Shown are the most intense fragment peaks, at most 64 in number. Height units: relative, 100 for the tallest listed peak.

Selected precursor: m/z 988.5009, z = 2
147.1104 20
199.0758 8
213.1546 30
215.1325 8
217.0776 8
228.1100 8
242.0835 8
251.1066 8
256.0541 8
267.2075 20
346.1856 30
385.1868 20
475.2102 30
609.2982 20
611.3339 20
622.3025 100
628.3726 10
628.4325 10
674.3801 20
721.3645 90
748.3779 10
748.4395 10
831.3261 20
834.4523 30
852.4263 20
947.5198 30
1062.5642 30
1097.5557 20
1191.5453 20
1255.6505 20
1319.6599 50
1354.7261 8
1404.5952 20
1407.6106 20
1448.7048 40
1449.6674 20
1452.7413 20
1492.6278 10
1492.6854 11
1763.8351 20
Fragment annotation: 346.1856 [y4], 622.3025 [y6 +FE], 721.3645 [y7 +V], 834.4523 [y8 +I], 947.5198 [y9 +L], 1062.5642 [y10 +D], 1319.6599 [y12 +QE], 1448.7048 [y13 +E], 1763.8351 [y16 +VSE], 1255.6505 [b11], 1354.7261 [b12 +V]
Peptide candidates:
#1 VLVSEEQEDLIVFEGGGR	99%
PTMs: none; Molecular formula: C86H138N22O31; Theoretical neutral mass: 1974.9898 Da; Error: -1.3 ppm; Bond coverage: 9 of 17; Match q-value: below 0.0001; Measured neutral mass: 1974.987 Da

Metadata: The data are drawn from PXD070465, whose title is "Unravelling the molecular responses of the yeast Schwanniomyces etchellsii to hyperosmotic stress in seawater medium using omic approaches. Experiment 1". Sample details: organism: Schwanniomyces etchellsii; strain: CECT 11406; material: yeast cells. The protease used was trypsin. MS instrument: TripleTOF 6600+.